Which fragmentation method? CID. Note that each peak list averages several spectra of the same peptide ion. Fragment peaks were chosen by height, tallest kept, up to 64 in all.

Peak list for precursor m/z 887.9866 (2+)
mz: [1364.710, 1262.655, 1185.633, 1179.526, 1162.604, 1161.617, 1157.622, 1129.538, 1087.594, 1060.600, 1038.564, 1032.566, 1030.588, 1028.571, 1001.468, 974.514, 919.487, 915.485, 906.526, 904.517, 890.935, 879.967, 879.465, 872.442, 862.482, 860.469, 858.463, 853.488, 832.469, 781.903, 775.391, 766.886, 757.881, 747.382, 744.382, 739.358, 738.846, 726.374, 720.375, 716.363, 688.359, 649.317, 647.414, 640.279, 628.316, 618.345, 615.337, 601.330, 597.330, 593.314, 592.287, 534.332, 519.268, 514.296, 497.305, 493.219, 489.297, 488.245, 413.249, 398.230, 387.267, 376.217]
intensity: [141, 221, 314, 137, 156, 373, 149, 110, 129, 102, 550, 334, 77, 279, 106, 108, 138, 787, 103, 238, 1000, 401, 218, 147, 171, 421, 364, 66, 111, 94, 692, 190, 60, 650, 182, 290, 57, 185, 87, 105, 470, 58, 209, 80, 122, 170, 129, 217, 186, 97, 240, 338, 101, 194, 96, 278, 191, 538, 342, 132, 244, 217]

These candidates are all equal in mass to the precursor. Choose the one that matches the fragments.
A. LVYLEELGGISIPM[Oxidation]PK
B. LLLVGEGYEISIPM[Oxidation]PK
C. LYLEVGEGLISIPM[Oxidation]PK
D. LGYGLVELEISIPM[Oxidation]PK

Option A. A count of matched b and y ions gives 15 for A, 5 for B, 8 for C and 5 for D.

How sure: 99%
Identified fragments:
376.217: b3
488.245: y4
489.297: b4
601.330: y5
618.345: b5
688.359: y6
747.382: b6
781.903: y14++
832.469: a7
858.463: y8
860.469: b7
879.465: precursor-NH3++
879.967: precursor-NH3++ isotope
915.485: y9
974.514: b9
1028.571: y10
1087.594: b10
1157.622: y11